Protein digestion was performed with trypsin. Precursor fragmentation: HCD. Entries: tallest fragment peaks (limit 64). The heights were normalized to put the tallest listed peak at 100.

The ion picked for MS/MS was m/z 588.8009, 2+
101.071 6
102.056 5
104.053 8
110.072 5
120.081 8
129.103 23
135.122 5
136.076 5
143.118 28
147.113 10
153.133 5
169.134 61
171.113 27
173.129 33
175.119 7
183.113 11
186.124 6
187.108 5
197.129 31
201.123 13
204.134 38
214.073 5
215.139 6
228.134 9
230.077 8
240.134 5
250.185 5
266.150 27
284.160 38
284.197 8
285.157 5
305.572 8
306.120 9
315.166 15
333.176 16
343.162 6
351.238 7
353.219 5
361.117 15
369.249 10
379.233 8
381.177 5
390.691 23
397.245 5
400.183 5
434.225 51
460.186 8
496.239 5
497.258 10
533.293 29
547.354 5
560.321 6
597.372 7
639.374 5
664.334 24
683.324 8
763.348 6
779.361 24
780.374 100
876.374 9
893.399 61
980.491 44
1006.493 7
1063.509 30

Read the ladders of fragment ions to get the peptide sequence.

Precursor at m/z 588.8009 and 2+, hence neutral mass 1175.587 Da.

Take water plus a proton (19.018) as the start and read the y series from the C-terminus:
y1 147.113: +128.095 = K
y2 204.134: +57.021 = G
y3 333.176: +129.042 = E
y4 434.225: +101.049 = T
y5 533.293: +99.068 = V
y6 664.334: +131.041 = M
y7 779.361: +115.027 = D
y8 893.399: +114.038 = N
y9 1006.493: +113.094 = L/I
y10 1063.509: +57.016 = G
End of the y ladder to MH+: 113.09 = L/I

From a start of one proton (1.007), the b ions read from the N-terminal end:
b2 171.113: +170.106 = maybe A + V, or G + L/I; order not shown
b3 284.197: +113.084 = L/I

The peptide assignment is LGINDMVTEGK, for which the calculated mass is 1175.586 Da. The ladders do not distinguish L from I.

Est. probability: 0.99
Fragment annotation:
102.056,imm(E)
104.053,imm(M)
129.103,y1-H2O
143.118,a2
147.113,y1
171.113,b2
186.124,y2-H2O
187.108,y2-NH3
204.134,y2
284.197,b3
285.157,internal GIN
315.166,y3-H2O
333.176,y3
343.162,internal IND
361.117,internal NDM
381.177,y7-H2O++
400.183,internal GIND
434.225,y4
460.186,internal NDMV
496.239,b5-NH3
533.293,y5
664.334,y6
779.361,y7
876.374,y8-NH3
893.399,y8
1006.493,y9
1063.509,y10